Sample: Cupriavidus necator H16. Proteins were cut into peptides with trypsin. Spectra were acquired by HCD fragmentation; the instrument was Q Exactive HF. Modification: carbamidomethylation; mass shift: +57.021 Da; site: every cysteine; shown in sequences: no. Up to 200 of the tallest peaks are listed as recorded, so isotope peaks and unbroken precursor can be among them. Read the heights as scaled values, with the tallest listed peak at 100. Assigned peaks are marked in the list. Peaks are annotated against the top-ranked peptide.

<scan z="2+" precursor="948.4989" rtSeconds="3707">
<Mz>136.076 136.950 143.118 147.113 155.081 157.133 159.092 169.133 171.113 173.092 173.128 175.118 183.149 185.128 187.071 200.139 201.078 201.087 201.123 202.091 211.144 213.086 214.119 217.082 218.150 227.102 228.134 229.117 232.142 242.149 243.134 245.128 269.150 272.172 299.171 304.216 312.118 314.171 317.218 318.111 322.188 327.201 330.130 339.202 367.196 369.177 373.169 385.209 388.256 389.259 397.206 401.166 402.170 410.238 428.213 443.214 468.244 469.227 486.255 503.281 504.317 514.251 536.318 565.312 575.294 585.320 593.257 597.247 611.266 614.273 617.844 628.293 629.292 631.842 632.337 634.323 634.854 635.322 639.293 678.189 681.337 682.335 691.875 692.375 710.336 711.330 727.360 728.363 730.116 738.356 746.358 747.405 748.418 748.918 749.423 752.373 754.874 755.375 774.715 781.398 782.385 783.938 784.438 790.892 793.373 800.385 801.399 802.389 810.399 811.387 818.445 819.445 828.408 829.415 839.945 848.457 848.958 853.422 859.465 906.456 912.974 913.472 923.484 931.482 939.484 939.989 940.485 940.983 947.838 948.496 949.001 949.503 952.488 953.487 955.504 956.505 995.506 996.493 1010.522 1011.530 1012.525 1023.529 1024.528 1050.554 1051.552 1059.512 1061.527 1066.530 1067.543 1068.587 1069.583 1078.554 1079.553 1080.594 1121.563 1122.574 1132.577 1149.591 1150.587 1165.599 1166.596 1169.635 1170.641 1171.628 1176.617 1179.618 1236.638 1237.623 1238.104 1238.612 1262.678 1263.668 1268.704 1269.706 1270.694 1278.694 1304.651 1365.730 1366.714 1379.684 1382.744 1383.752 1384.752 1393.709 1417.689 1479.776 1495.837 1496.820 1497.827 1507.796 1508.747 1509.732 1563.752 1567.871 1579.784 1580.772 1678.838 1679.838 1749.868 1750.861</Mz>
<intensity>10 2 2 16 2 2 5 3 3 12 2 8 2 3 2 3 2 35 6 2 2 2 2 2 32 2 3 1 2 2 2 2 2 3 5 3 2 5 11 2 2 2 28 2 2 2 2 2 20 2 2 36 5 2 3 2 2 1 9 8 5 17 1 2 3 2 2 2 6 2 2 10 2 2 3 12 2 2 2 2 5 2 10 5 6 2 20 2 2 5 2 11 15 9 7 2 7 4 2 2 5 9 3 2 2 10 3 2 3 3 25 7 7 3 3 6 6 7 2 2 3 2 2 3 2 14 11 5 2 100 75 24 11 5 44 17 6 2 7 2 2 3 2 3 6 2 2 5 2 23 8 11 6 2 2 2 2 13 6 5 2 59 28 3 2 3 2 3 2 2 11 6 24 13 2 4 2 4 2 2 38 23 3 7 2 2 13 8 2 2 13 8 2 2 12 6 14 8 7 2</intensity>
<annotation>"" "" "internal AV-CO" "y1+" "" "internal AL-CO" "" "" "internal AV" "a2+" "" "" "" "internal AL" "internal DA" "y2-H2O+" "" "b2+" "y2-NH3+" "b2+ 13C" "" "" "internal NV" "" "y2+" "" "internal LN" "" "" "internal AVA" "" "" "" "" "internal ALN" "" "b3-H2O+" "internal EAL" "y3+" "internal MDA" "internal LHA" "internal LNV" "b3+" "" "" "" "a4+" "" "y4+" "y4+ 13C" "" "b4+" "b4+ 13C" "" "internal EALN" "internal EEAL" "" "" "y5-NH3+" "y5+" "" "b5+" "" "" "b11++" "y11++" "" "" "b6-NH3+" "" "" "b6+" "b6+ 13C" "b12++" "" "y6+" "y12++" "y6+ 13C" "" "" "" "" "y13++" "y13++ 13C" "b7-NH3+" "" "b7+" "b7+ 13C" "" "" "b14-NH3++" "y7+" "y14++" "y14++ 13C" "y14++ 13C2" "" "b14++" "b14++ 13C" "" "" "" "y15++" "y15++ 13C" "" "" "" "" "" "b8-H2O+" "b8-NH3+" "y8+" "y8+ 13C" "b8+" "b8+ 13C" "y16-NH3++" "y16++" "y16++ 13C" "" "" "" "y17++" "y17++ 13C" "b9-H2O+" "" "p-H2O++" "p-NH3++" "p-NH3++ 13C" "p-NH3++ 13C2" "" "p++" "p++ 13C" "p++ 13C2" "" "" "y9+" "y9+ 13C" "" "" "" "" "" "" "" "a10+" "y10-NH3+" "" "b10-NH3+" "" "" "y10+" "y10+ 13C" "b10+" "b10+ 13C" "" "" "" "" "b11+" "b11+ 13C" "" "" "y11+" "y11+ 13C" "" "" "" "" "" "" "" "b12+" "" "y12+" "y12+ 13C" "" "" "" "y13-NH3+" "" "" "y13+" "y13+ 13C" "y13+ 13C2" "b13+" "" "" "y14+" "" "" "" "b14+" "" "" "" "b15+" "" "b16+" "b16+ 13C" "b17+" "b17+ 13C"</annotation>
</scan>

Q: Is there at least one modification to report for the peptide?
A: No modifications to list.

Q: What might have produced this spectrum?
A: AEEALNVTLHAIMDAVAK - confident

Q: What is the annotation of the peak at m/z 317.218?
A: The ion y3+ gives the peak at m/z 317.218; it corresponds to the last 3 residues (VAK), charge 1+.

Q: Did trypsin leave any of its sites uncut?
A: None.

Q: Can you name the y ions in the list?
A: y1, y2, y3, y4, y5, y6, y7, y8, y9, y10, y11, y12, y13, y14, y15, y16 and y17.

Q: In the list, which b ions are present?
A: b2, b3, b4, b5, b6, b7, b8, b10, b11, b12, b13, b14, b15, b16 and b17.